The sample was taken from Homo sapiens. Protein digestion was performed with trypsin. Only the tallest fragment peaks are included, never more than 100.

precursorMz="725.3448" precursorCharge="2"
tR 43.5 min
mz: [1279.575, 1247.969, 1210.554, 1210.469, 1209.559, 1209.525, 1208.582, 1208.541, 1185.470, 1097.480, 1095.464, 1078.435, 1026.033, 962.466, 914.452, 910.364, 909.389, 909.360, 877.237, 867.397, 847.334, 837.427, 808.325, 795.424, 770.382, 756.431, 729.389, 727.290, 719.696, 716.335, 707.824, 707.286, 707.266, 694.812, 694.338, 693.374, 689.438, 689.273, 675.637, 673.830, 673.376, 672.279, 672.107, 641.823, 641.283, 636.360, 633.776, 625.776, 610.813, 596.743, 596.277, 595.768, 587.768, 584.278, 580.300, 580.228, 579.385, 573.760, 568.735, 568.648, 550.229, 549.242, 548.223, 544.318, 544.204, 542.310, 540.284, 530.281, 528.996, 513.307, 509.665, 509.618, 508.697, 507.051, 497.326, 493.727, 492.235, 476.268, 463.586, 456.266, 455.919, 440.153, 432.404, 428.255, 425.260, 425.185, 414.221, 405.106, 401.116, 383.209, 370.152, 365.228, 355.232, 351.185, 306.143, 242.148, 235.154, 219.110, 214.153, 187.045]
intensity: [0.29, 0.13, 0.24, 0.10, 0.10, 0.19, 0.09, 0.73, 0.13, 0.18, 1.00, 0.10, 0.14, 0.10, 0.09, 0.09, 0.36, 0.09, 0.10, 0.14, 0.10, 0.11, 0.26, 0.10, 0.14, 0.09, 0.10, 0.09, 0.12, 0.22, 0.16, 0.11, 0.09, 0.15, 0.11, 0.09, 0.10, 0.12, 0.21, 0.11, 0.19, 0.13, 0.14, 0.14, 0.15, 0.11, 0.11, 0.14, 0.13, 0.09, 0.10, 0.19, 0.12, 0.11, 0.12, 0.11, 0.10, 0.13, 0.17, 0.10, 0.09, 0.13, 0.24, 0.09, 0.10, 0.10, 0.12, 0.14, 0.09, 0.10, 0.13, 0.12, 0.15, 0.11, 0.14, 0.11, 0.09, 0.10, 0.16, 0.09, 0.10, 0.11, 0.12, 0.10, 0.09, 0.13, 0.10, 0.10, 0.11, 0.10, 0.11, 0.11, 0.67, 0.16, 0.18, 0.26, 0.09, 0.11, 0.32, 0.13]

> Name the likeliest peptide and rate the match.
(cam)-IAIWTTEC(cam)ENR (fairly high)

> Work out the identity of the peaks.
707.286 -> y5+; 808.325 -> y6+; 909.360 -> y7+; 1095.464 -> y8+; 548.223 -> y8++; 1208.541 -> y9+; 1279.575 -> y10+; 242.148 -> b2+; 355.232 -> b3+; 689.273 -> y5-H2O+; 1078.435 -> y8-NH3+; 595.768 -> y9-H2O++; 214.153 -> a2+; 716.335 -> p-H2O++; 910.364 -> y7+ 13C

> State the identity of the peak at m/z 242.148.
The annotation at m/z 242.148 is b2+, which stands for the first 2 residues (IA), charge 1+.

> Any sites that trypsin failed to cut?
No.

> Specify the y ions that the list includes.
y5, y6, y7, y8, y9 and y10.